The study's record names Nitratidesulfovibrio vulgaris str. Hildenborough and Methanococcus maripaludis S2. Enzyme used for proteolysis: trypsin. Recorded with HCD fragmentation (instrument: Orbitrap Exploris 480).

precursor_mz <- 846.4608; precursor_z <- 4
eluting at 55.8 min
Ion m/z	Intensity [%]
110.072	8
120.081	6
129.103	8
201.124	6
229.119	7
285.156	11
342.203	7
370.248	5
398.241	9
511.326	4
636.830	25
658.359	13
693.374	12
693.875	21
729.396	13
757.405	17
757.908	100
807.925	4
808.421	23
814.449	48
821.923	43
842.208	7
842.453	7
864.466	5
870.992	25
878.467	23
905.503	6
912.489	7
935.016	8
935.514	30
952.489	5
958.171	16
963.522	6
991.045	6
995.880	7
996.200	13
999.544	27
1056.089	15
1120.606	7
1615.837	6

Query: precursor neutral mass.
(m/z − 1.00728) × 4 = 3381.814 Da.

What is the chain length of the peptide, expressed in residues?
Residues: 31.

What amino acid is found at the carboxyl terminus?
R, arginine.

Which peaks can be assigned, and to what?
y12++ 658.36, y13++ 693.88, y14++ 729.40, y15++ 757.91, y16++ 814.45, y17++ 870.99, y18++ 935.51, y19++ 999.54, y20++ 1056.09, y21++ 1120.61, y25+++ 912.49, y26+++ 958.17, b3+ 285.16, b4+ 398.24, b5+ 511.33, b8+ 905.50, b11++ 636.83, b12++ 693.37, b13++ 757.41, b14++ 821.92, b15++ 878.47, b16++ 935.02, b17++ 963.52, a4+ 370.25, precursor-NH3++++ 842.21, SI internal 201.12, immonium H 110.07, precursor-NH3++++ iso1 842.45

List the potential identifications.
1) VANLIHAWTHEIQELLGAAGINSIESLRGNR - 99%

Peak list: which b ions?
b3, b4, b5, b8, b11, b12, b13, b14, b15, b16 and b17.

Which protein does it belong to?
Archaeal glutamate synthase [NADPH] (gltB, Q6M137, Methanococcus maripaludis), residues 457 to 487.

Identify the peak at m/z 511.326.
That peak, m/z 511.326, is b5+: the first 5 residues (VANLI), charge 1+.